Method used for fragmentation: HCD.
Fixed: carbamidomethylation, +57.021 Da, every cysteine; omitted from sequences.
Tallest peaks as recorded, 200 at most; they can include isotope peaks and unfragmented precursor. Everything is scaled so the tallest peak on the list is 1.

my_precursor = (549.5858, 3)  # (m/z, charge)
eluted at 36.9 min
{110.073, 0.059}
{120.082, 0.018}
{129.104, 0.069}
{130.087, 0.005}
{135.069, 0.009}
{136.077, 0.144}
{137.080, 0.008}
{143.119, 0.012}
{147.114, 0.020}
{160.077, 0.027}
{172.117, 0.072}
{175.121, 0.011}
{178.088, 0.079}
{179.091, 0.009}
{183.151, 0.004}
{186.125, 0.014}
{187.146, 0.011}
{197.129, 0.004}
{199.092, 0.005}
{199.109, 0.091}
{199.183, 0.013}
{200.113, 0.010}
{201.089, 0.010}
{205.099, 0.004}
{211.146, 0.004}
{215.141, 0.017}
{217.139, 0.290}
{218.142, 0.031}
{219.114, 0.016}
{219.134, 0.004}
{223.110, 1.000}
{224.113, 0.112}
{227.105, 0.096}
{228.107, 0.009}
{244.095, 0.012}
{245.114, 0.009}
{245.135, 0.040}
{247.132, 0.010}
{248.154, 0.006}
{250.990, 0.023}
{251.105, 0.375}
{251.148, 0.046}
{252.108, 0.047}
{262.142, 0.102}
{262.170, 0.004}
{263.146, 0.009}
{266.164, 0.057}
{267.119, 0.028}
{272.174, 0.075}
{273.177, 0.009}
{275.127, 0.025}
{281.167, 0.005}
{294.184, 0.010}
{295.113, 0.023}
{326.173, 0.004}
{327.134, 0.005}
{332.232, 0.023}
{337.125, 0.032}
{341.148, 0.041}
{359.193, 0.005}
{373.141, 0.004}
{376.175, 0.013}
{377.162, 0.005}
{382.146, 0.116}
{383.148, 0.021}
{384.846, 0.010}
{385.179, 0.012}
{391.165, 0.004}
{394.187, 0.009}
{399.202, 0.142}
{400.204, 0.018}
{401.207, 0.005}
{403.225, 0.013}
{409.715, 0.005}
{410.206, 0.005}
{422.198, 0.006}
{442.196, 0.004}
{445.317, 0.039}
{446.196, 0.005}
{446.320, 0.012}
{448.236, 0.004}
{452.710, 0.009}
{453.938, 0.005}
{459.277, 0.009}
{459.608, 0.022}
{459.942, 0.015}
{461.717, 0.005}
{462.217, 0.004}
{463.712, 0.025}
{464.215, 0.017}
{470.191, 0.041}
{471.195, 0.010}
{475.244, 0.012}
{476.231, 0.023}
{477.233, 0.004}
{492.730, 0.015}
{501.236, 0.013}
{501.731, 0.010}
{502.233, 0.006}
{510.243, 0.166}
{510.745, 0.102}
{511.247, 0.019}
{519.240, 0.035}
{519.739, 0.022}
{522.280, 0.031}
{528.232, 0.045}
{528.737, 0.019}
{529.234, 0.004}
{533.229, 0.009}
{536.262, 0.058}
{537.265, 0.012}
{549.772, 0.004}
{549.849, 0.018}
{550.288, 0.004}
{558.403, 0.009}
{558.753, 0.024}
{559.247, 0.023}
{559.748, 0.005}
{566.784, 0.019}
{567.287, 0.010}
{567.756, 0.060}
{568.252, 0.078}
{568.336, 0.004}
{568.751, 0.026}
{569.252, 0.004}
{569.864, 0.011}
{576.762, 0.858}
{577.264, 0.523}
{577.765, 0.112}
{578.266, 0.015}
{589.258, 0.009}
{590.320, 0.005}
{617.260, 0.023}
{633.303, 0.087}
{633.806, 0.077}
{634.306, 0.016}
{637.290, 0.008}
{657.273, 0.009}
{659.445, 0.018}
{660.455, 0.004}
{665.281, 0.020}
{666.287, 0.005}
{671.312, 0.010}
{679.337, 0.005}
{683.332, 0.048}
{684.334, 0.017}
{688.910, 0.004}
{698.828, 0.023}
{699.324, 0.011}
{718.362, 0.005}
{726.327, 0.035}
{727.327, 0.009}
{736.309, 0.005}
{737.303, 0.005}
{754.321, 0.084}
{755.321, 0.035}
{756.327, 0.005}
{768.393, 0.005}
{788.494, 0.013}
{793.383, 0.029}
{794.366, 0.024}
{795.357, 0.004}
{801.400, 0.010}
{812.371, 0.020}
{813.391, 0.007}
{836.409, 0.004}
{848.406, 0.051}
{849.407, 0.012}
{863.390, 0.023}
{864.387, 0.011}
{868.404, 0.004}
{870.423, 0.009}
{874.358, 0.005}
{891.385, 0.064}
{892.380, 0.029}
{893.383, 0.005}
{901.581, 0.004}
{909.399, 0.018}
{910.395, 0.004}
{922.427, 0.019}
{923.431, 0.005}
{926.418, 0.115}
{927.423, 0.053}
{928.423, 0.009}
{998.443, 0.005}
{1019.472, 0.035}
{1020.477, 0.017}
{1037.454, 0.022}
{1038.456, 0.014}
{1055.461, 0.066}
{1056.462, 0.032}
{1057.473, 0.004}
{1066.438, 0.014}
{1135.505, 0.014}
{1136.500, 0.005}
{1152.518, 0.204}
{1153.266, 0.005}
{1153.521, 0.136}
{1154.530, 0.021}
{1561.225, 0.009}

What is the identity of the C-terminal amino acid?
It is aspartate (D).

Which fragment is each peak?
262.142  y2
399.202  y3
536.262  y4
683.332  y5
812.371  y6
926.418  y7
463.712  y7 2+
1055.461  y8
528.232  y8 2+
1152.518  y9
576.762  y9 2+
633.303  y10 2+
698.828  y11 2+
251.105  b2
382.146  b3
245.114  y2-NH3
519.240  y4-NH3
794.366  y6-H2O
909.399  y7-NH3
1037.454  y8-H2O
567.756  y9-H2O 2+
568.252  y9-NH3 2+
223.110  a2
183.151  IP-CO internal
199.109  PE-CO internal
211.146  IP internal
217.139  MI-CO internal
227.105  PE internal
244.095  EN internal
245.135  MI internal
247.132  HH-CO internal
266.164  HK internal
267.119  YM-CO internal
275.127  HH internal
295.113  YM internal
341.148  PEN internal
373.141  ENE internal
391.165  NEF internal
403.225  HHK internal
422.198  FHH internal
470.191  PENE internal
617.260  PENEF internal
754.321  PENEFH internal
110.073  imm. H
120.082  imm. F
136.077  imm. Y
137.080  imm. Y isotope
200.113  PE-CO internal isotope
218.142  MI-CO internal isotope
224.113  a2 isotope
228.107  PE internal isotope
252.108  b2 isotope
263.146  y2 isotope
383.148  b3 isotope
400.204  y3 isotope
401.207  y3 2nd isotope
464.215  y7 2+ isotope
471.195  PENE internal isotope
528.737  y8 2+ isotope
537.265  y4 isotope
568.751  y9-NH3 2+ isotope
569.252  y9-NH3 2+ 2nd isotope
577.264  y9 2+ isotope
577.765  y9 2+ 2nd isotope
578.266  y9 2+ 3rd isotope
633.806  y10 2+ isotope
634.306  y10 2+ 2nd isotope
684.334  y5 isotope
699.324  y11 2+ isotope
755.321  PENEFH internal isotope
756.327  PENEFH internal 2nd isotope
910.395  y7-NH3 isotope
927.423  y7 isotope
928.423  y7 2nd isotope
1038.456  y8-H2O isotope
1056.462  y8 isotope
1057.473  y8 2nd isotope
1153.521  y9 isotope
1154.530  y9 2nd isotope

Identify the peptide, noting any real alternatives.
SYMIPENEFHHKD, near certain, 99%